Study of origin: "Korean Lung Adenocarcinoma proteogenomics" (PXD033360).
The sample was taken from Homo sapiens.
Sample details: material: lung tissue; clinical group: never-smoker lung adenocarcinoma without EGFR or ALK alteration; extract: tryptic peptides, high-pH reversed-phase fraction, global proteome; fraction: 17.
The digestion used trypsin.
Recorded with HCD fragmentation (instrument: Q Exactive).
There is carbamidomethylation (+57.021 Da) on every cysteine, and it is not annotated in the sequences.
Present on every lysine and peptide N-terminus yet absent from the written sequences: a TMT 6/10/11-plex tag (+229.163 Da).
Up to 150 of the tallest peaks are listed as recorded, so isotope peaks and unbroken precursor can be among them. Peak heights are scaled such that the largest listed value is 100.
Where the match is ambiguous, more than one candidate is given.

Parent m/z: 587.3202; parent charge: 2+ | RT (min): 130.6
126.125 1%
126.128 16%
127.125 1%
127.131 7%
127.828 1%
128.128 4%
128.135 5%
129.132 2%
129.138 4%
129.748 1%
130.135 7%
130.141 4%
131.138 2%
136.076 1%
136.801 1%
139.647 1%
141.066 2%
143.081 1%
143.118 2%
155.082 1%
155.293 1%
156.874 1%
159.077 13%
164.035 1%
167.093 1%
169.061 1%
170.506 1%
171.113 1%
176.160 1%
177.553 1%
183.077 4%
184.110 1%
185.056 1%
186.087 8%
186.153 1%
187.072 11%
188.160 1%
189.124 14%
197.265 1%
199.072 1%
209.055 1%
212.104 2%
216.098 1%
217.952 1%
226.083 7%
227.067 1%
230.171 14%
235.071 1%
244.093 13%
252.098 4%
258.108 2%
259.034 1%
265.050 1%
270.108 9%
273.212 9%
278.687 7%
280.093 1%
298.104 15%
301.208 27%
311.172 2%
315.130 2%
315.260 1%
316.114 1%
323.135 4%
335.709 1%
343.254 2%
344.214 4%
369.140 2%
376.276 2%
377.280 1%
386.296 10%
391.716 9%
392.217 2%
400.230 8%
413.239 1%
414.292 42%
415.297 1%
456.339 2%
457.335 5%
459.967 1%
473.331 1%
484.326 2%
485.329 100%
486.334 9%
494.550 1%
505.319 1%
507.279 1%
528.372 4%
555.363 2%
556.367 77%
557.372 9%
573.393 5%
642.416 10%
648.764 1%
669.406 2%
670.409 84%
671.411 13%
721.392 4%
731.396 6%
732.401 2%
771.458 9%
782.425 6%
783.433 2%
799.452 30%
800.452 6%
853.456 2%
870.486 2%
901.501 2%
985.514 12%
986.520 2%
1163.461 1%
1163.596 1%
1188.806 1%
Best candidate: AIAANEADAV
Probability correct: 0.99
Competing matches: none in contention
Mods: only the fixed ones
Calculated monoisotopic mass: 1172.6240 Da
Intensity explained: 82%
Cleavages seen: 8 of 9
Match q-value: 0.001
Source protein: Serotransferrin (TF, P02787)
Location: 70-79
Peptide ends: one end was not made by the enzyme
Residues whose order the peaks leave open: A9-V10
Annotated peaks:
tag reporter: 126.125
tag reporter: 126.128
tag reporter: 127.125
tag reporter: 127.131
tag reporter: 128.128
tag reporter: 128.135
tag reporter: 129.132
tag reporter: 129.138
tag reporter: 130.135
tag reporter: 130.141
tag reporter: 131.138
AA internal: 143.081
AD-CO internal: 159.077
y2-H2O: 171.113
AN internal: 186.087
AD internal: 187.072
y2: 189.124
NE-CO internal: 216.098
NE-H2O internal: 226.083
tag ion: 230.171
NE internal: 244.093
ADA internal: 258.108
a1: 273.212
EAD-H2O internal: 298.104
b1: 301.208
ANE internal: 315.130
EAD internal: 316.114
a2: 386.296
b2: 414.292
b2 M+1: 415.297
a3: 457.335
b3: 485.329
b3 M+1: 486.334
a4: 528.372
b4: 556.367
b4 M+1: 557.372
a5: 642.416
b5: 670.409
b5 M+1: 671.411
a6: 771.458
b6-NH3: 782.425
b6-NH3 M+1: 783.433
b6: 799.452
b6 M+1: 800.452
b7-NH3: 853.456
b7: 870.486
b8: 985.514
b8 M+1: 986.520